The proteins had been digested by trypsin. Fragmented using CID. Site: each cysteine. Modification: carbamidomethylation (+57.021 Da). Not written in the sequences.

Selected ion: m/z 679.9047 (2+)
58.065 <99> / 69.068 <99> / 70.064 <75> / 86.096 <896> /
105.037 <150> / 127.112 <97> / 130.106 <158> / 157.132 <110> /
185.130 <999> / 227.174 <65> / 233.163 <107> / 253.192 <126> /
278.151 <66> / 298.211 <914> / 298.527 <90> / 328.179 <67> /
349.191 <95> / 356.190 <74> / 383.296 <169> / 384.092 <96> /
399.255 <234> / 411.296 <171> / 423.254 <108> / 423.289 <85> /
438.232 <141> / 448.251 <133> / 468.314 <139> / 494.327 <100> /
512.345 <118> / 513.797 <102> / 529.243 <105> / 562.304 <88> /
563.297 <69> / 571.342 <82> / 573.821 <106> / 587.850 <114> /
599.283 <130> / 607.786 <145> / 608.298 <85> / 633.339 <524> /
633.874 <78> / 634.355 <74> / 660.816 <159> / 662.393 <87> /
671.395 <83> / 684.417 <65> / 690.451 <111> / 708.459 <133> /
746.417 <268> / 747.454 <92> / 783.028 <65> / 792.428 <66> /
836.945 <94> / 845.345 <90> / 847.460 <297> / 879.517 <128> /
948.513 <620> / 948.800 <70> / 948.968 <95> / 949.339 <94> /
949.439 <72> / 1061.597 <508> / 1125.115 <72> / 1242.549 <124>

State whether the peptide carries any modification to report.
No.

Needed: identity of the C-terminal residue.
It is lysine (K).

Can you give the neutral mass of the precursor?
Subtract 1.00728 from the m/z and multiply the result by 2: 1357.795 Da.

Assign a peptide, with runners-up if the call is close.
#1 LALITTIANVAMK | very strong, 99%

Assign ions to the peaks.
278.151 (y2); 349.191 (y3); 448.251 (y4); 562.304 (y5); 633.339 (y6); 746.417 (y7); 847.460 (y8); 948.513 (y9); 1061.597 (y10); 587.850 (y11^2+); 185.130 (b2); 298.211 (b3); 411.296 (b4); 512.345 (b5); 494.327 (b5-18); 708.459 (b7-18); 157.132 (a2); 671.395 (parent-17^2+); 227.174 (int(LI)); 356.190 (int(ANVA)); 86.096 (Imm-L/I)

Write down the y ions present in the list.
y2, y3, y4, y5, y6, y7, y8, y9, y10 and y11.

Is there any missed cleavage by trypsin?
No.